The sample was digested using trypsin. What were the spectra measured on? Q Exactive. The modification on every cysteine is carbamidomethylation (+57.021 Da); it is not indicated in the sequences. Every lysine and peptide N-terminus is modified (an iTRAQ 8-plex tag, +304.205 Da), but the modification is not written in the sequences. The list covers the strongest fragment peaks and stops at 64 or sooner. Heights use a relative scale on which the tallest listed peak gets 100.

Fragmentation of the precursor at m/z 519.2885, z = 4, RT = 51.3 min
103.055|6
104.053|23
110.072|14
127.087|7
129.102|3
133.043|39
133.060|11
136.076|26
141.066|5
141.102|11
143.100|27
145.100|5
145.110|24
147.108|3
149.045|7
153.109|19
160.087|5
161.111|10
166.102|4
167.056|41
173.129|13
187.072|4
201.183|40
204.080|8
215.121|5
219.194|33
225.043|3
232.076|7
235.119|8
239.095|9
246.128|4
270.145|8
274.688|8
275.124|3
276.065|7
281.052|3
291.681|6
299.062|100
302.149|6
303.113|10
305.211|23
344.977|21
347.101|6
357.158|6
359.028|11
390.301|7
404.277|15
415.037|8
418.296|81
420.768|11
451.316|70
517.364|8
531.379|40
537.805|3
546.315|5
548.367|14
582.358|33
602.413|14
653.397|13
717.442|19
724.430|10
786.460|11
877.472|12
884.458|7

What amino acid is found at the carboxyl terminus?
The residue is lysine (K).

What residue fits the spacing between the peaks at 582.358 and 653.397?
The difference is 71.039, which corresponds to alanine (A), residue mass 71.037.

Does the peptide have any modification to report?
No, nothing to report.

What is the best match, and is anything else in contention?
LLADCITVCAAMK - almost certain, 99%

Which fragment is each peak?
104.053 = imm(M), 133.043 = imm(C(cam)), 291.681 = y2++, 303.113 = internal CAA, 305.211 = whole tag, 347.101 = internal ADC, 390.301 = a1+, 418.296 = b1+, 451.316 = y1+, 531.379 = b2+, 582.358 = y2+, 602.413 = b3+, 653.397 = y3+, 717.442 = b4+, 724.430 = y4+, 877.472 = b5+, 884.458 = y5+

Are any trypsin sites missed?
No missed cleavages.